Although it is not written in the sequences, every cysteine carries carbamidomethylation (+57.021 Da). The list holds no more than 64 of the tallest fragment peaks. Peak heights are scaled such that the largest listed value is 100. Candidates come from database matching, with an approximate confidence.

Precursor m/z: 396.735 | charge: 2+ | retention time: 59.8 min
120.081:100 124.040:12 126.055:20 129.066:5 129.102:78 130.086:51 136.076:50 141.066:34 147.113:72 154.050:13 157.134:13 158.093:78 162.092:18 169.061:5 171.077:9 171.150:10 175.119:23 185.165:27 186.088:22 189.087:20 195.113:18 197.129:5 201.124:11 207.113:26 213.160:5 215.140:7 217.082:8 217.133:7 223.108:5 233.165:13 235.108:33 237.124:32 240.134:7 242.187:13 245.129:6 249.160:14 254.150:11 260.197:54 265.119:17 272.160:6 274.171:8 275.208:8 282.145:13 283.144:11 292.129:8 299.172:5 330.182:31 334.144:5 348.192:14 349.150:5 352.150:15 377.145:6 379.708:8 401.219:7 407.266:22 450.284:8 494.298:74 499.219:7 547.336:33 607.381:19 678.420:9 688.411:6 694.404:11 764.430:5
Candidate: NALSFLK (99%)
Calculated mass: 791.4541 Da; Share of listed intensity explained: 57%; Species: Treponema denticola; Neutral mass: 791.455 Da; Residues the ladder does not order: none
Peaks accounted for:
120.081: imm. F
129.102: y1-18
130.086: y1-17
147.113: y1
158.093: a2
169.061: b2-17
186.088: b2
201.124: int. LS
207.113: int. SF-28
235.108: int. SF
242.187: y2-18
254.150: int. ALS-18
260.197: y2
272.160: int. ALS
282.145: b3-17
299.172: b3
330.182: int. LSF-18
348.192: int. LSF
407.266: y3
494.298: y4
607.381: y5
678.420: y6

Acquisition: The specimen is from Treponema denticola ATCC 35405. The sample: strain: ATCC 35405. Enzyme: trypsin. Fragmentation was carried out by HCD, with Q Exactive as the instrument.